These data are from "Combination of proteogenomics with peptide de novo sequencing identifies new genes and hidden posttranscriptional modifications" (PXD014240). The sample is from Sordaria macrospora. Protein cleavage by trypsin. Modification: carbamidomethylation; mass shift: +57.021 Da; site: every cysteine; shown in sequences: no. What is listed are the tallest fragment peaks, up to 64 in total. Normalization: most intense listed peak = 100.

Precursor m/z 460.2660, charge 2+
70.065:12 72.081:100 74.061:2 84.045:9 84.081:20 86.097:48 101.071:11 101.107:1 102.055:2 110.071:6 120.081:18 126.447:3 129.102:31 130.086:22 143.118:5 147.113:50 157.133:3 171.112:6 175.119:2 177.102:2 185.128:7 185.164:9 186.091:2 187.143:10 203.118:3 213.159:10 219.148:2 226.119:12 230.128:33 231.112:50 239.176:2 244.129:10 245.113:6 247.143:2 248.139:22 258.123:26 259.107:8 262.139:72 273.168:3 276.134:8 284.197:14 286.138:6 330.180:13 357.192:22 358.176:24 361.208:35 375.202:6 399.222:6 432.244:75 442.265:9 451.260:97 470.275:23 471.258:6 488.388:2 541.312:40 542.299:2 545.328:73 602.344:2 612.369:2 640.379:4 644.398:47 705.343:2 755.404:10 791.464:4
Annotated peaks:
  72.081 V immonium
  84.045 Q-NH3 immonium
  84.081 K-NH3 immonium
  86.097 L/I immonium
  101.071 a1
  101.107 K immonium
  120.081 F immonium
  129.102 y1-H2O
  130.086 y1-NH3
  143.118 AV-CO internal
  147.113 y1
  157.133 LA-CO internal
  171.112 AV internal
  185.128 LA internal
  185.164 VL-CO internal
  213.159 VL internal
  219.148 FV-CO internal
  244.129 y2-H2O
  245.113 y2-NH3
  247.143 FV internal
  248.139 a2
  258.123 b2-H2O
  259.107 b2-NH3
  262.139 y2
  273.168 y5^2
  276.134 b2
  284.197 VLA internal
  286.138 AVD internal
  357.192 b3-H2O
  358.176 b3-NH3
  361.208 y3
  375.202 b3
  399.222 LAVD internal
  432.244 y4
  451.260 prec-H2O^2
  470.275 b4-H2O
  471.258 b4-NH3
  541.312 b5-H2O
  542.299 b5-NH3
  545.328 y5
  640.379 b6-H2O
  644.398 y6
  755.404 b7-H2O
  791.464 y7
Ranked matches:
1. QFVLAVDK (99%)
Mods: none; Calculated monoisotopic mass: 918.5175 Da; Share of listed intensity explained: 86%; Backbone bonds with an ion: 7 of 7; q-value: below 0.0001; Protein match: Streptomycin biosynthesis protein StrI (SMACR_04219, A0A8S8ZR15); Location: 471-478; Protein's organism: Sordaria macrospora; Measured neutral mass: 918.517 Da